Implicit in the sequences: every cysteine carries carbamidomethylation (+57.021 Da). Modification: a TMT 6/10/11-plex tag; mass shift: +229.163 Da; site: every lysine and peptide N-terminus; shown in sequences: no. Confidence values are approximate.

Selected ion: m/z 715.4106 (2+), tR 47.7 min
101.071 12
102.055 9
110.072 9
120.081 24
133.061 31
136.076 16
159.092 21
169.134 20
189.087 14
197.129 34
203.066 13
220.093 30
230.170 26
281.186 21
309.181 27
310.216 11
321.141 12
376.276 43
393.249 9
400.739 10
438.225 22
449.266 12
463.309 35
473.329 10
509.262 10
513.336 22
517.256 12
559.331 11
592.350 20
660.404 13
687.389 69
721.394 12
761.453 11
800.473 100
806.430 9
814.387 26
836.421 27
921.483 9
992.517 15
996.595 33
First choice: DLTQLPVITSN, probability 99%
Formula: C60[13C]4H109N14[15N]O21 | Calculated monoisotopic mass: 1428.8027 Da | Intensity explained: 39% | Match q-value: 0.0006 | Source protein: SEC24 homolog B, COPII coat complex component (Sec24b, A0ABK0LR69) | Location: 606-616 | Organism: Rattus norvegicus | Precursor neutral mass: 1428.807 Da | Residues whose order the peaks leave open: D1-T3, P6-V7
Matched peaks: 101.07 is Imm-Q; 133.06 is y1; 203.07 is y2-NH3; 220.09 is y2; 230.17 is cleaved tag; 321.14 is y3; 559.33 is b3; 687.39 is b4; 800.47 is b5; 996.60 is b7

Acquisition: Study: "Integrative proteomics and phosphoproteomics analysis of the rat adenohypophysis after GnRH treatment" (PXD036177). The sample was prepared from Rattus norvegicus. Enzyme used for proteolysis: trypsin. Precursors were fragmented using HCD; instrument: Q Exactive HF.